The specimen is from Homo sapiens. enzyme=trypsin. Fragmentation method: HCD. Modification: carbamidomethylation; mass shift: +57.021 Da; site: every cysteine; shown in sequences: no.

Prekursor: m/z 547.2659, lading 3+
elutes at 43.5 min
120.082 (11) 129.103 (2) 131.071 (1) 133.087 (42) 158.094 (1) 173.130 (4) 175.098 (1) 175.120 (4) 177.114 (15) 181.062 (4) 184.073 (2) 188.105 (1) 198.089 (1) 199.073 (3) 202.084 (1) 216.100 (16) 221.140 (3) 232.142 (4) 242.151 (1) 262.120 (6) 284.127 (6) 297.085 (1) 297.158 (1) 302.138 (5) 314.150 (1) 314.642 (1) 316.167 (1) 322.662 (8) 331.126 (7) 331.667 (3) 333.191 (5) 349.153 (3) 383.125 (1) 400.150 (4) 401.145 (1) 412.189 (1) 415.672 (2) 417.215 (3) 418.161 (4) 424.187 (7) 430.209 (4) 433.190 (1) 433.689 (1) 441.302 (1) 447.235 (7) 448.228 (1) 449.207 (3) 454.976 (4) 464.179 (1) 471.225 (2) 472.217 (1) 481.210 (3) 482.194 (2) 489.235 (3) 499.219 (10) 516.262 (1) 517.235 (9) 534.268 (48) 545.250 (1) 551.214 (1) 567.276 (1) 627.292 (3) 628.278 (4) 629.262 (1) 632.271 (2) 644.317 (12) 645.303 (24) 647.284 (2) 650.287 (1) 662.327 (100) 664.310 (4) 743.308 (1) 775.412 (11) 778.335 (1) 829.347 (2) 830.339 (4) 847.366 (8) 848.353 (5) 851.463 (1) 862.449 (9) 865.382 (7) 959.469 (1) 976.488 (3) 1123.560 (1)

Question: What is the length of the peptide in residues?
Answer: Residues: 15.

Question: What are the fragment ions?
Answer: 175.120 (y1 +R); 232.142 (y2 +G); 333.191 (y3 +T); 447.235 (y4 +N); 534.268 (y5 +S); 662.327 (y6 +Q); 331.667 (y6^2); 775.412 (y7 +I); 862.449 (y8 +S); 976.488 (y9 +N); 1123.560 (y10 +F); 216.100 (b2 +SQ); 331.126 (b3 +D); 418.161 (b4 +S); 517.235 (b5 +V); 865.382 (b8 +FNS); 158.094 (y1-NH3); 316.167 (y3-NH3); 430.209 (y4-NH3); 516.262 (y5-H2O); 644.317 (y6-H2O); 645.303 (y6-NH3); 322.662 (y6-H2O^2); 959.469 (y9-NH3); 198.089 (b2-H2O); 199.073 (b2-NH3); 400.150 (b4-H2O); 499.219 (b5-H2O); 847.366 (b8-H2O); 848.353 (b8-NH3); 188.105 (a2); 489.235 (a5); 184.073 (int NS-H2O); 202.084 (int NS); 242.151 (int IQ); 262.120 (int FN); 284.127 (int DSV-H2O); 302.138 (int DSV); 349.153 (int FNS); 449.207 (int DSVF); 120.082 (F immonium)

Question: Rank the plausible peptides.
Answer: SQDSVFNSIQSNTGR
Est. probability: 0.99

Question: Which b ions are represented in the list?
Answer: b2, b3, b4, b5 and b8.

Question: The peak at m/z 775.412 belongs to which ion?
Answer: The annotation at m/z 775.412 is y7, which stands for the last 7 residues (IQSNTGR), charge 1+.